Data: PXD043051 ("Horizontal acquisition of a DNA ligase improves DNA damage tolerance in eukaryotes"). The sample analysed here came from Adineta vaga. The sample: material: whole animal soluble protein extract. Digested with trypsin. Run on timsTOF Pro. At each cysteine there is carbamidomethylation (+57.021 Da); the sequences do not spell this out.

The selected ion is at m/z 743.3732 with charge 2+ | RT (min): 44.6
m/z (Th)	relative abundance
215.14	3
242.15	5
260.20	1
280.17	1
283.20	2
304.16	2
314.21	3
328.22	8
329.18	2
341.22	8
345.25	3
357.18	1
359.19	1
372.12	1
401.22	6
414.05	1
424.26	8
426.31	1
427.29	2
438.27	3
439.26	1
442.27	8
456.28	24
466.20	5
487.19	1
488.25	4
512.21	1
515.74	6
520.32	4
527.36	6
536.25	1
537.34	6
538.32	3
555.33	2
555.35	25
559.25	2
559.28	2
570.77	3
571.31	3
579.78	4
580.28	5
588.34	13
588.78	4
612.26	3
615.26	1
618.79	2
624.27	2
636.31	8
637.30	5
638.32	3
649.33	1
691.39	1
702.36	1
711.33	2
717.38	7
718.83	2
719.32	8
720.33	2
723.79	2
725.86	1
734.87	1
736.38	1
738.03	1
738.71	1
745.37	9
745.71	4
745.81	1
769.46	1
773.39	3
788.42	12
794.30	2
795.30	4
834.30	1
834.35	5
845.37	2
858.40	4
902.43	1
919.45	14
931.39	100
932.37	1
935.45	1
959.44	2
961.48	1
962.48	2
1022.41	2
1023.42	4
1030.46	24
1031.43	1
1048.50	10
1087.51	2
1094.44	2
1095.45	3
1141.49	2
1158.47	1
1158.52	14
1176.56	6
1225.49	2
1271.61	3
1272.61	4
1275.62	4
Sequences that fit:
1. TIIQVPDCASPER, 99%
Share of listed intensity explained: 57% | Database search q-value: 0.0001 | Measured neutral mass: 1484.732 Da | Stretches of unproven order: T1-I2, E12-R13
Peak assignments: 304.16: y2; 401.22: y3; 488.25: y4; 559.28: y5; 719.32: y6; 834.35: y7; 931.39: y8; 466.20: y8(2+); 1030.46: y9; 515.74: y9(2+); 1158.52: y10; 1271.61: y11; 636.31: y11(2+); 215.14: b2; 328.22: b3; 456.28: b4; 555.35: b5; 1141.49: y10-NH3; 570.77: y10-H2O(2+); 438.27: b4-H2O; 439.26: b4-NH3; 537.34: b5-H2O; 538.32: b5-NH3; 527.36: a5; 734.87: p-NH3(2+); 242.15: int. IQ; 341.22: int. IQV; 1272.61: y11 isotope